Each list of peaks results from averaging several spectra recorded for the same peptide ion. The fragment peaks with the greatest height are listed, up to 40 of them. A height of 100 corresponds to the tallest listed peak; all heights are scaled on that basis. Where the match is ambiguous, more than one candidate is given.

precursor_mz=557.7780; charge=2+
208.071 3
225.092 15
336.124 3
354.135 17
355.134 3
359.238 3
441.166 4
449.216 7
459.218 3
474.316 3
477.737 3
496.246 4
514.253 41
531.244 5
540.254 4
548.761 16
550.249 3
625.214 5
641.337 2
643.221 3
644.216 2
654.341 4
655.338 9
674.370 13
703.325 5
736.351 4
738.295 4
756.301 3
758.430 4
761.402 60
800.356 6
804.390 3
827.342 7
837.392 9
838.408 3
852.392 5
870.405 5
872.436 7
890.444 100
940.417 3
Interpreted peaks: 225.092: b2; 336.124: b3-H2O; 354.135: b3; 355.134: b3 isotope; 359.238: y3; 441.166: b4; 514.253: y9²⁺; 548.761: p-H2O²⁺; 625.214: b6-H2O; 643.221: b6; 644.216: b6 isotope; 674.370: y6; 738.295: b7-H2O; 756.301: b7; 761.402: y7; 827.342: b8; 872.436: y8-H2O; 890.444: y8; 940.417: b9
Peptide matches:
1. SHESDSLALR, very high, 99%
Residues whose order the peaks leave open: D5-S6

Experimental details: The origin of the sample is Zea mays. MS/MS fragmentation: CID.